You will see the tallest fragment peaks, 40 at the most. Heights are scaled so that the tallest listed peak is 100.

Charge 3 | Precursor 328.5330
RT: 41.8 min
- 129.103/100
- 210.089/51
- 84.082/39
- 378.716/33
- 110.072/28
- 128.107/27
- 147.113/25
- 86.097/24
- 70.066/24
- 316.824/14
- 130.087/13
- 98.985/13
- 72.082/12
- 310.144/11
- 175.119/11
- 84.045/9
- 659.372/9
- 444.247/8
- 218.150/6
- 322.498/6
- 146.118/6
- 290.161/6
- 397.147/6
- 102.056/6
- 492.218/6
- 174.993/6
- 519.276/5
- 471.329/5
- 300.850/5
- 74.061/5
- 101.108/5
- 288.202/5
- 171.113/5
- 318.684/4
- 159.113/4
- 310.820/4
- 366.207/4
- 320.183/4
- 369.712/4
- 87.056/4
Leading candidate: VKPSKPEAK (good, 90%)
PTMs: none
Molecular formula: C44H78N12O13
Theoretical neutral mass: 982.5811 Da
Precursor mass error: -4.0 ppm
Cleavages seen: 5 of 8
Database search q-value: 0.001
Protein's organism: Saccharomyces cerevisiae
Residues the ladder does not order: V1-K2, S4-K5, P6-E7
Explained peaks: 70.066 imm P; 72.082 imm V; 74.061 y1++; 84.045 imm E-H2O; 84.082 imm K-NH3; 101.108 imm K; 102.056 imm E; 129.103 y1-H2O+; 130.087 y1-NH3+; 147.113 y1+; 218.150 y2+; 369.712 y7-H2O++; 378.716 y7++; 444.247 y4+; 659.372 y6+

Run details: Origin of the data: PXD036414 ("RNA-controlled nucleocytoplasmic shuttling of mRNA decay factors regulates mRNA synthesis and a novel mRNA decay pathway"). The origin of the sample is Saccharomyces cerevisiae. Recorded for this sample: treatment: anti-FLAG pull-down (bait Xrn1-FLAG); extract: SDS-PAGE in-gel tryptic digest. Digestion: trypsin. Instrument: Q Exactive, HCD.